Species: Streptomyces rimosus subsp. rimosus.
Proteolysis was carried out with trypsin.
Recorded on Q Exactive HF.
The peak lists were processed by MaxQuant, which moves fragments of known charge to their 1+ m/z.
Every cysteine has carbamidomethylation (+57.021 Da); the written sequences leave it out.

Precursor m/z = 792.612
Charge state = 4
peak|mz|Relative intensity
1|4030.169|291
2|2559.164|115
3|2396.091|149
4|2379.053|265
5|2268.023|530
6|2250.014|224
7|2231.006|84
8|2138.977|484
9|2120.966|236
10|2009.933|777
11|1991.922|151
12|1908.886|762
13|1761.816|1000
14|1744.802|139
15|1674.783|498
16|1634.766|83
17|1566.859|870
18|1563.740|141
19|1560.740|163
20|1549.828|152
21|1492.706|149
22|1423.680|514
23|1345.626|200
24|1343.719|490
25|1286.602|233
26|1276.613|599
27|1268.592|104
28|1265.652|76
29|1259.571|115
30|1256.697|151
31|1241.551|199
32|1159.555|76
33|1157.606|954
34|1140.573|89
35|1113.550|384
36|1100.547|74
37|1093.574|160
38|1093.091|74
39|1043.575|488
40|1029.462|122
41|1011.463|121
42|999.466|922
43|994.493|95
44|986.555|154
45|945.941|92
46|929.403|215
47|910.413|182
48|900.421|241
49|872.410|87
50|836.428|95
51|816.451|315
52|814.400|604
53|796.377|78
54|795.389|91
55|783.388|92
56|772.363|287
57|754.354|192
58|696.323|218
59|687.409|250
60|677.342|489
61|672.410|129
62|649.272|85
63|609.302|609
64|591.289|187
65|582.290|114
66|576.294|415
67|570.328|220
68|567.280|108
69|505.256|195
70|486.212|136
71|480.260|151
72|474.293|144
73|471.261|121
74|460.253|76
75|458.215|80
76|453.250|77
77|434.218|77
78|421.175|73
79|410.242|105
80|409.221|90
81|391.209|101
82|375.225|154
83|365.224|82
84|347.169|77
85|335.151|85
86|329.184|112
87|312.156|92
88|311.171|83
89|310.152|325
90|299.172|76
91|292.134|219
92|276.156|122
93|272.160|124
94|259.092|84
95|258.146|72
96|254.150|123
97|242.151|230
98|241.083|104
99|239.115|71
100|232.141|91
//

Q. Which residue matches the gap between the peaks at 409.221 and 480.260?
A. The separation is 71.039, consistent with alanine (A) at residue mass 71.037.

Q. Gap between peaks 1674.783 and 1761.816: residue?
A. Peak-to-peak difference 87.033; matches serine (S), residue mass 87.032.

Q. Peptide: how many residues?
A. Peptide length = 28 residues.

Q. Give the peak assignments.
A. 335.151 y(2) +CR, 434.218 y(3) +V, 505.256 y(4) +A, 576.294 y(5) +A, 677.342 y(6) +T, 814.400 y(7) +H, 1113.550 y(10) +LAD, 1276.613 y(11) +Y, 1423.680 y(12) +F, 1560.740 y(13) +H, 1674.783 y(15) +GG, 1761.816 y(16) +S, 1908.886 y(17) +F, 2009.933 y(18) +T, 2138.977 y(19) +E, 2268.023 y(20) +E, 2396.091 y(21) +Q, 2559.164 y(22) +Y, 310.152 b(3) +AHT, 409.221 b(4) +V, 480.260 b(5) +A, 609.302 b(6) +E, 772.363 b(7) +Y, 900.421 b(8) +Q, 1029.462 b(9) +E, 1744.802 y(16)-NH3, 872.410 y(16)-H2O(2+), 945.941 y(17)-H2O(2+), 1991.922 y(18)-H2O, 2120.966 y(19)-H2O, 2250.014 y(20)-H2O, 2379.053 y(21)-NH3, 391.209 b(4)-H2O, 591.289 b(6)-H2O, 754.354 b(7)-H2O, 1011.463 b(9)-H2O, 1241.551 b(11)-H2O, 239.115 internal-HT, 241.083 internal-EE-H2O, 242.151 internal-AAV, 254.150 internal-TVA-H2O, 259.092 internal-EE, 272.160 internal-TVA, 421.175 internal-EYQ

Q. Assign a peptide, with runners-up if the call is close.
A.
  AHTVAEYQEETFSGGHFYLADHTAAVCR | 85%
  HATVAEYQEETFSGGHFYLADHTAAVCR | 15%

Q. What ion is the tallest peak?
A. m/z 1761.816 is y(16): the last 16 residues (SGGHFYLADHTAAVCR), charge 1+.

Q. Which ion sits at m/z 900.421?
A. What appears at m/z 900.421 is b(8), namely the first 8 residues (AHTVAEYQ), charge 1+.

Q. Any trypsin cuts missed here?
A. No missed cleavages.